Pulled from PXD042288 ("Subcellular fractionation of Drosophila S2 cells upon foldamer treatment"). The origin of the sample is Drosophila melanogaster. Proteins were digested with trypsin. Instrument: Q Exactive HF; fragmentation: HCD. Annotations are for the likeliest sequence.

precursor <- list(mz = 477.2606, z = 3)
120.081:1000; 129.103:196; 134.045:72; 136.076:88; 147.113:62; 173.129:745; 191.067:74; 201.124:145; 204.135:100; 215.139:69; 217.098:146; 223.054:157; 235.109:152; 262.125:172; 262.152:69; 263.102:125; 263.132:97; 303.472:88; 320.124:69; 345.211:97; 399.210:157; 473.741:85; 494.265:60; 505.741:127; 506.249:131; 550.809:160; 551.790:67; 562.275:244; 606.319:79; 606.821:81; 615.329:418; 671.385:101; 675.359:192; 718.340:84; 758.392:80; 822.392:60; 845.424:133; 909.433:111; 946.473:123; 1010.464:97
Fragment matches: y1-H2O+ 129.103; y1+ 147.113; a2+ 173.129; b2+ 201.124; y2+ 204.135; y9++ 494.265; y10++ 550.809; y11-H2O++ 606.319; y11-NH3++ 606.821; y11++ 615.329; y7+ 718.340
Candidates, best first: {"SLELLRPDSNTGK": "firm"}
Modifications: none; Elemental formula: C60H104N18O22; Calculated monoisotopic mass: 1428.7573 Da; Share of listed intensity explained: 34%; Cleavages seen: 6 of 12; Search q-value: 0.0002; Stretches of unproven order: S1-L2, L5-R6, P7-T11